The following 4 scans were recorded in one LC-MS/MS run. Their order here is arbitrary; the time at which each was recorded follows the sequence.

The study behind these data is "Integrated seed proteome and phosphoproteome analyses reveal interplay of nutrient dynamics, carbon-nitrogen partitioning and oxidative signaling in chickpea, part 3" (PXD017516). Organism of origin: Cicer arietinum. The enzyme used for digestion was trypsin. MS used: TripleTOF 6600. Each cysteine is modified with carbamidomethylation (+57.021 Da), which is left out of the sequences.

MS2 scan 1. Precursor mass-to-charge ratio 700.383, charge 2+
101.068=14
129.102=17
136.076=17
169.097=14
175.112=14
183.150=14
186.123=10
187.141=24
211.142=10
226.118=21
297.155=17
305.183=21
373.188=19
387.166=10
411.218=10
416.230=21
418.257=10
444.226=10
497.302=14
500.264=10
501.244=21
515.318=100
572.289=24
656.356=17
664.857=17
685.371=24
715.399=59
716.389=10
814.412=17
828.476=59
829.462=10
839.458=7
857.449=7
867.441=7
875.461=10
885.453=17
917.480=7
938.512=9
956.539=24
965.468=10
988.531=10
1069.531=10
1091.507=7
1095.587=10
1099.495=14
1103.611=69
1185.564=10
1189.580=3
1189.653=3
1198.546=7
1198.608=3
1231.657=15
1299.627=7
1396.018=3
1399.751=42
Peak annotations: 515.318: y5+; 1103.611: y10+; 828.476: y8+; 715.399: y7+; 1399.751: prec+; 685.371: b6+; 572.289: b5+; 956.539: y9+; 501.244: int. PQFQ; 226.118: int. PQ; 305.183: y3+; 416.230: a4+; 373.188: int. PQF; 129.102: y1-H2O+; 297.155: b3+; 664.857: y12++; 885.453: b8+; 656.356: y12-NH3++; 1231.657: y11+; 169.097: b2+; 183.150: int. PL-CO; 497.302: y5-H2O+; 186.123: y2-H2O+; 211.142: int. PL; 444.226: b4+; 965.468: b9-NH3+; 1095.587: b10+; 938.512: y9-H2O+; 857.449: a8+; 867.441: b8-H2O+
Interpretation: APQFQLAEPLTGK (confidence 0.99)
RT (min): 29.6

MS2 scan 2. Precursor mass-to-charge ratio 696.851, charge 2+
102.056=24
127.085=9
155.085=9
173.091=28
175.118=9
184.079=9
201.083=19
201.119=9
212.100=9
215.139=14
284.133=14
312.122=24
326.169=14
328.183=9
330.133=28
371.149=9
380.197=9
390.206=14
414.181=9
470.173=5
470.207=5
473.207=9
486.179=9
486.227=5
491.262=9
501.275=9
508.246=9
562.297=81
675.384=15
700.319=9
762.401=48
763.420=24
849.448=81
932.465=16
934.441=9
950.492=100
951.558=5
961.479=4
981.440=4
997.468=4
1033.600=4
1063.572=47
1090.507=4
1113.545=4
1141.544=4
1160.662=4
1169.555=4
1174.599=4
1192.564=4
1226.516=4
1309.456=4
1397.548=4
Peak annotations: 950.492: y10+; 562.297: y6+; 849.448: y9+; 762.401: y8+; 1063.572: y11+; 173.091: a2+; 330.133: b3+; 102.056: a1+; 312.122: b3-H2O+; 932.465: y10-H2O+; 675.384: y7+; 215.139: int. IT; 390.206: y4+; 175.118: y1+; 491.262: y5+; 700.319: b7-H2O+; 1113.545: b12-H2O+; 1174.599: y12-H2O+
Interpretation: EAEITSSIATGASR (confidence 0.99)
RT (min): 22.1

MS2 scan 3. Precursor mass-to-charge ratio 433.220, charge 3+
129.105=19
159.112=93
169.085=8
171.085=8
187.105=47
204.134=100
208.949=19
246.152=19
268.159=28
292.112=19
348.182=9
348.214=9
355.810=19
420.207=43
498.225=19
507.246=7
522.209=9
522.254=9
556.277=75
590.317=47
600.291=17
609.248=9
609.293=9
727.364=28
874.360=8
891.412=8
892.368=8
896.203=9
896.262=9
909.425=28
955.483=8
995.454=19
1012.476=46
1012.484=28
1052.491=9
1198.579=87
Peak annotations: 204.134: y2+; 159.112: a2+; 1198.579: y12+; 556.277: y11++; 590.317: y6+; 187.105: b2+; 420.207: y4+; 727.364: y7+; 1012.484: y10+; 498.225: y10-NH3++; 995.454: y10-NH3+
Interpretation: VSVGNNHGITDGK (confidence 0.99)
RT (min): 16.2

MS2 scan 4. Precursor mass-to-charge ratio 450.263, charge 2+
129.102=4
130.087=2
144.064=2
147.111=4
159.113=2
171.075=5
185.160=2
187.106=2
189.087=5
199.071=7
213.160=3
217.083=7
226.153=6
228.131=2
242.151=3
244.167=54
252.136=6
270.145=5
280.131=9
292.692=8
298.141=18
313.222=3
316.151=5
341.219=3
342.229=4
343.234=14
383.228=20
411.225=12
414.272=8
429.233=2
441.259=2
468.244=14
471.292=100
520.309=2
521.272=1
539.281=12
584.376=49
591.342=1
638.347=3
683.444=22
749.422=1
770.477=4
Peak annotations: 471.292: y5+; 244.167: y2+; 584.376: y6+; 683.444: y7+; 298.141: b3-H2O+; 468.244: b5-H2O+; 343.234: y3+; 539.281: b6-H2O+; 411.225: b4-H2O+; 292.692: y6++; 414.272: y4+; 199.071: b2-H2O+; 217.083: b2+; 316.151: b3+; 189.087: a2+; 147.111: y1+; 342.229: y7++; 129.102: y1-H2O+; 770.477: y8+; 341.219: int. VIGA; 638.347: b7-H2O+; 213.160: int. VI; 242.151: int. IGA; 159.113: int. SV-CO; 429.233: b4+; 187.106: int. SV; 130.087: y1-NH3+; 441.259: prec-H2O++
Interpretation: ESVIGAVPK (confidence 0.99)
RT (min): 22.1